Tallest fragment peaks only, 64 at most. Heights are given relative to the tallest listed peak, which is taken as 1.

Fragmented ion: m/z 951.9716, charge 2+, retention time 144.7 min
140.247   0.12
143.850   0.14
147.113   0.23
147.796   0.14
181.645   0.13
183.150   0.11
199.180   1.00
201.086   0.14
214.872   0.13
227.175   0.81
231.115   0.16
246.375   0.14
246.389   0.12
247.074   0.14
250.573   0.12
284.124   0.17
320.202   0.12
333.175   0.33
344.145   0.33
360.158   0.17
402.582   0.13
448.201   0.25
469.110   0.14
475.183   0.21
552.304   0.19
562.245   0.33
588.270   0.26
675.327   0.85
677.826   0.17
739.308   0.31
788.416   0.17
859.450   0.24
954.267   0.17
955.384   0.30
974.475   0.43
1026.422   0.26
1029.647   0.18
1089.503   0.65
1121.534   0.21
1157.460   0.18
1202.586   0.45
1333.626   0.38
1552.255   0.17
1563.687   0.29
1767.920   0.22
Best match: LLLDDMLDDAILNDGEK 99%
Chemical formula: C81H135N19O31S; Calculated monoisotopic mass: 1901.9292 Da; Intensity explained: 63%; Cleavages seen: 13 of 16; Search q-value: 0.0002; Protein: Caspase a (LOC115594230, A0A671UXN2); Organism: Sparus aurata; Order not fixed by the main ion series: G15-E16
Fragment matches: 199.180 a2, 675.327 y6, 227.175 b2, 1089.503 y10, 1202.586 y11, 974.475 y9, 1333.626 y12, 562.245 y5, 344.145 internal LDD, 333.175 y3, 1563.687 y14, 448.201 y4, 859.450 y8, 147.113 y1, 475.183 internal LDDM, 552.304 b5-H2O, 788.416 y7, 360.158 internal DML, 247.074 internal DM
Probably co-isolated: MVLHGGGPATEAETMLVMASESMDQMK [z=3] - 231.115 b2, 739.308 y6, 955.384 y8, 1026.422 y9, 1121.534 b12, 1157.460 y10

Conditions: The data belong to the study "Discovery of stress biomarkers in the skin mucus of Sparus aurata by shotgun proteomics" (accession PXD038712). Taxon: Sparus aurata. The protein sample was treated with trypsin for digestion. The measurements were made on Q Exactive.